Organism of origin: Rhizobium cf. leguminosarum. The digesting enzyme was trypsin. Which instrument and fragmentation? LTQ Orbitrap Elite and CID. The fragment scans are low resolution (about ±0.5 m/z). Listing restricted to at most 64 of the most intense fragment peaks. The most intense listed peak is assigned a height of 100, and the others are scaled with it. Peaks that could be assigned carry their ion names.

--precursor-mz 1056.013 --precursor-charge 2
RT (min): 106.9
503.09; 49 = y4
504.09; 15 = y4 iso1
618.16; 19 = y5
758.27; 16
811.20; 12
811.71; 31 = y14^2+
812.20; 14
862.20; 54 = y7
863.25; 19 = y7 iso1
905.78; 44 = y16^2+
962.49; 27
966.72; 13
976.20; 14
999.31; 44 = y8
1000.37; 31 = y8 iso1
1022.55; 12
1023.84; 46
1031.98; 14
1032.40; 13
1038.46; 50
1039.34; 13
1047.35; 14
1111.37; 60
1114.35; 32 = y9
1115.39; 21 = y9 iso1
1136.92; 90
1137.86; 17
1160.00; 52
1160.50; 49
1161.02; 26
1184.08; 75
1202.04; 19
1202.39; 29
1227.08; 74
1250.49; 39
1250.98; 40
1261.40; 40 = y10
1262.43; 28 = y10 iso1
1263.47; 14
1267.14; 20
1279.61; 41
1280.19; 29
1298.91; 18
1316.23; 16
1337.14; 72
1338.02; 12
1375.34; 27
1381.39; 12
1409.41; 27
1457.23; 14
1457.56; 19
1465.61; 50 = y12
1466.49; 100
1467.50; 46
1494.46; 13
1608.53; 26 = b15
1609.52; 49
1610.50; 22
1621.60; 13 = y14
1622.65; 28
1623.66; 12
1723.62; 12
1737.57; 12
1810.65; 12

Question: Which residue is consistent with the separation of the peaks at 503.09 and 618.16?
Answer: The separation is 115.07, consistent with aspartate (D) at residue mass 115.03.

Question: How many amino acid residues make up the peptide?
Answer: Residue count: 19.

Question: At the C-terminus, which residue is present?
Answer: Arginine (R).

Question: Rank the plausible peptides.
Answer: STISTGVGFFDHMLDQLSR
Conf.: 99%
Alternatives: none close